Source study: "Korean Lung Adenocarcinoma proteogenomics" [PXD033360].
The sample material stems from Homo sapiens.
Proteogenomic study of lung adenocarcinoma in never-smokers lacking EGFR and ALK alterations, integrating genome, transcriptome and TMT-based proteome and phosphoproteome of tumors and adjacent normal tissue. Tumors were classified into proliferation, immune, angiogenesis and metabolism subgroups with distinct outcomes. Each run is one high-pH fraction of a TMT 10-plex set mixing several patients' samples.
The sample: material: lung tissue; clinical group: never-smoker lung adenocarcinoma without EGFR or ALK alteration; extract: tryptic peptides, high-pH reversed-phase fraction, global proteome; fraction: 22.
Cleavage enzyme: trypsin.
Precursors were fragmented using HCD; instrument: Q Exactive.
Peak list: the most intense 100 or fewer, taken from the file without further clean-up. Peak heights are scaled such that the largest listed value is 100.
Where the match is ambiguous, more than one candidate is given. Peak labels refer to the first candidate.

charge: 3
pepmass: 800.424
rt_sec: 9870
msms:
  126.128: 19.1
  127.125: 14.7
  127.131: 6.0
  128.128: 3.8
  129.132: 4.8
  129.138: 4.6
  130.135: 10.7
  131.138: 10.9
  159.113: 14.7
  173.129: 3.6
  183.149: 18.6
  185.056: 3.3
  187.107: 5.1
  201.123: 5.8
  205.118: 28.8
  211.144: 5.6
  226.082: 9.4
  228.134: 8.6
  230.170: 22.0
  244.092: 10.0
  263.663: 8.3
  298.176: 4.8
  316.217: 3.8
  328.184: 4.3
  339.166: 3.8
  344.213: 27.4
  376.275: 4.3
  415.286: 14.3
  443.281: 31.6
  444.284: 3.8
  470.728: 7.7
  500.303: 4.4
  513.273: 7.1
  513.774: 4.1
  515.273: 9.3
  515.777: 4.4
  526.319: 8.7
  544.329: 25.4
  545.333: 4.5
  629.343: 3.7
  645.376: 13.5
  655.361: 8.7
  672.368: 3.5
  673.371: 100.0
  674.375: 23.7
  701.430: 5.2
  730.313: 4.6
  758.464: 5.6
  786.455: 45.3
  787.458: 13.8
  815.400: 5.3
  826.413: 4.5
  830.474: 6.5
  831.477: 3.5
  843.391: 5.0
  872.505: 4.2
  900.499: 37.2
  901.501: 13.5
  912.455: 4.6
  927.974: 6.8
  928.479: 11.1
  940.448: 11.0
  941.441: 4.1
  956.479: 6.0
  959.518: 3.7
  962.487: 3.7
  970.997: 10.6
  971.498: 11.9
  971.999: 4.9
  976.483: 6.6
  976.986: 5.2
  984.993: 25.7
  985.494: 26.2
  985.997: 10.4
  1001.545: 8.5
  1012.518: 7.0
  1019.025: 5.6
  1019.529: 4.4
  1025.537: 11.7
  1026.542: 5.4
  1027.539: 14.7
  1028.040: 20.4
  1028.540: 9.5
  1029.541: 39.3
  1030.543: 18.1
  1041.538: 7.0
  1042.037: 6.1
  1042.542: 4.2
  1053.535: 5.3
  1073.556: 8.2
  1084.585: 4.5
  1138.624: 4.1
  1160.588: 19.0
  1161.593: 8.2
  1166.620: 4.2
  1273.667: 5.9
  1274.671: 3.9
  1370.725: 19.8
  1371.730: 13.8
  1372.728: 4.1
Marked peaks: y2 205.118, y6 701.430, y7 830.474, y8 959.518, y9 1073.556, y10 1160.588, y11 1273.667, y12 1370.725, y16++ 928.479, b1 344.213, b2 443.281, b3 544.329, b4 673.371, b5 786.455, b6 900.499, b7 1029.541, b14++ 927.974, b15++ 984.993, b16++ 1041.538, y2-H2O 187.107, b3-H2O 526.319, b4-H2O 655.361, b7-NH3 1012.518, b15-NH3++ 976.483, a1 316.217, a2 415.286, a4 645.376, a5 758.464, a6 872.505, a7 1001.545, VT-CO internal 173.129, PL-CO internal 183.149, VT internal 201.123, PL internal 211.144, NE-H2O internal 226.082, LN internal 228.134, NE internal 244.092, PLS internal 298.176, intact tag 230.170, reporter ion 126.128, reporter ion 127.125, reporter ion 127.131, reporter ion 128.128, reporter ion 129.132, reporter ion 129.138, reporter ion 130.135, reporter ion 131.138, b2 isotope 444.284, b3 isotope 545.333, b4 isotope 674.375, b5 isotope 787.458, y7 isotope 831.477, b6 isotope 901.501, b15-NH3++ isotope 976.986, b15++ isotope 985.494, b15++ 2nd isotope 985.997, b7 isotope 1030.543, b16++ isotope 1042.037, b16++ 2nd isotope 1042.542, y10 isotope 1161.593, y11 isotope 1274.671, y12 isotope 1371.730, y12 2nd isotope 1372.728
Rank 1: [+229.1629]-NVTELNEPLSNEERNLLSV (99%)
Elemental formula: C99[13C]4H172N27[15N]O37
Calculated monoisotopic mass: 2398.2543 Da
Intensity explained: 78%
Cleavages seen: 17 of 18
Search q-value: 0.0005
Organism: Homo sapiens
Precursor neutral mass: 2398.250 Da
Residues whose order the peaks leave open: S18-V19